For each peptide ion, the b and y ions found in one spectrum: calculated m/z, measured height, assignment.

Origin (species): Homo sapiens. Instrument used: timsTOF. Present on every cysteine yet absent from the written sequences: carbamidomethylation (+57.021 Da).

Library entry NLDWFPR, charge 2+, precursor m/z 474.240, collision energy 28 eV
- [228.134,290] "b2"
- [272.172,599] "y2"
- [343.161,173] "b3"
- [419.240,551] "y3"
- [605.319,654] "y4"
- [720.346,999] "y5"
- [833.430,330] "y6"

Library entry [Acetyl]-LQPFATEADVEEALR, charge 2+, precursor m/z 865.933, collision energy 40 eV
- [284.160,484] "b2"
- [288.203,955] "y2"
- [381.213,302] "b3"
- [488.283,509] "y4"
- [528.282,654] "b4"
- [599.319,635] "b5"
- [617.325,320] "y5"
- [700.366,478] "b6"
- [716.394,949] "y6"
- [831.421,496] "y7"
- [902.458,836] "y8"
- [1031.500,415] "y9"
- [1132.548,999] "y10"
- [1203.585,390] "y11"
- [1350.654,339] "y12"
- [1447.706,207] "y13"

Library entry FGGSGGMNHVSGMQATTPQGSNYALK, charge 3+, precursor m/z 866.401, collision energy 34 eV
- [463.194,459] "b6"
- [489.256,999] "y9(2+)"
- [674.282,675] "b14(2+)"
- [695.372,810] "y6"
- [708.277,999] "b8"
- [709.801,819] "b15(2+)"
- [752.394,603] "y7"
- [977.505,540] "y9"
- [1078.553,396] "y10"
- [1179.600,432] "y11"
- [1219.498,288] "b13"
- [1250.638,450] "y12"
- [1347.557,342] "b14"
- [1620.689,513] "b17"

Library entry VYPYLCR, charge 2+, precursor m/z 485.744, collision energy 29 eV
- [263.139,74] "b2"
- [335.150,403] "y2"
- [448.234,183] "y3"
- [523.255,55] "b4"
- [611.297,693] "y4"
- [636.339,96] "b5"
- [708.350,999] "y5"
- [871.413,66] "y6"

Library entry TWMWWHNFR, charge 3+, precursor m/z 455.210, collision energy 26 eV
- [287.148,538] "y4(2+)"
- [288.134,348] "b2"
- [322.187,230] "y2"
- [380.188,448] "y5(2+)"
- [436.230,384] "y3"
- [464.700,967] "b6(2+)"
- [473.228,461] "y6(2+)"
- [538.748,479] "y7(2+)"
- [573.289,999] "y4"
- [605.254,416] "b4"
- [631.787,434] "y8(2+)"
- [759.369,416] "y5"
- [945.448,511] "y6"
- [1076.488,122] "y7"

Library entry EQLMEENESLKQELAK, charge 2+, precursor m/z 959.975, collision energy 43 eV
- [371.193,525] "b3"
- [460.277,718] "y4"
- [588.335,910] "y5"
- [631.276,999] "b5"
- [716.430,392] "y6"
- [760.318,733] "b6"
- [829.514,400] "y7"
- [916.546,821] "y8"
- [1045.589,392] "y9"
- [1159.632,274] "y10"
- [1288.674,644] "y11"
- [1331.615,555] "b11"
- [1417.717,511] "y12"
- [1548.757,503] "y13"

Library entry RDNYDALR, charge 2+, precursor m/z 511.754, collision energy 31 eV
- [272.135,232] "b2"
- [288.203,385] "y2"
- [359.240,843] "y3"
- [386.178,465] "b3"
- [474.267,101] "y4"
- [549.242,399] "b4"
- [637.330,378] "y5"
- [664.269,999] "b5"
- [735.306,583] "b6"
- [751.373,340] "y6"
- [848.390,305] "b7"
- [866.400,302] "y7"

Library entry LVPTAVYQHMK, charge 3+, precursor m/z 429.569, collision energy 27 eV
- [278.153,705] "y2"
- [403.205,992] "y6(2+)"
- [415.212,999] "y3"
- [505.277,764] "b9(2+)"
- [706.334,404] "y5"
- [744.429,852] "b7"
- [805.403,316] "y6"
- [876.440,426] "y7"
- [977.487,213] "y8"

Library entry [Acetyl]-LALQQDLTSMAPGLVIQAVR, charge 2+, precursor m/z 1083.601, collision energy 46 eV
- [227.139,423] "b2"
- [468.282,265] "b4"
- [473.283,364] "y4"
- [586.367,463] "y5"
- [596.340,337] "b5"
- [685.436,364] "y6"
- [711.367,840] "b6"
- [798.520,430] "y7"
- [824.451,318] "b7"
- [855.541,251] "y8"
- [925.499,364] "b8"
- [952.594,205] "y9"
- [1012.531,357] "b9"
- [1023.631,774] "y10"
- [1143.571,999] "b10"
- [1154.671,218] "y11"
- [1214.609,298] "b11"
- [1241.703,357] "y12"
- [1342.751,205] "y13"
- [1455.835,344] "y14"
- [1570.862,542] "y15"
- [1580.835,675] "b15"

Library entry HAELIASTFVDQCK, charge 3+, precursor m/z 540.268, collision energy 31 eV
- [209.103,187] "b2"
- [307.143,143] "y2"
- [318.179,220] "b6(2+)"
- [325.152,238] "y5(2+)"
- [338.146,234] "b3"
- [361.695,191] "b7(2+)"
- [398.687,437] "y6(2+)"
- [412.219,243] "b8(2+)"
- [435.202,137] "y3"
- [451.230,377] "b4"
- [492.726,259] "y8(2+)"
- [528.245,238] "y9(2+)"
- [550.229,404] "y4"
- [564.314,321] "b5"
- [635.351,350] "b6"
- [641.329,135] "y11(2+)"
- [649.297,752] "y5"
- [722.383,182] "b7"
- [796.366,999] "y6"
- [823.431,199] "b8"
- [897.413,104] "y7"
- [970.499,211] "b9"
- [984.445,100] "y8"
- [1055.483,116] "y9"

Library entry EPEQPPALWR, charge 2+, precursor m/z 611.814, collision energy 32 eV
- [356.145,100] "b3"
- [361.198,128] "y2"
- [474.282,192] "y3"
- [484.204,179] "b4"
- [545.319,257] "y4"
- [581.257,128] "b5"
- [642.372,327] "y5"
- [739.425,999] "y6"
- [862.430,110] "b8"
- [867.484,309] "y7"
- [996.526,203] "y8"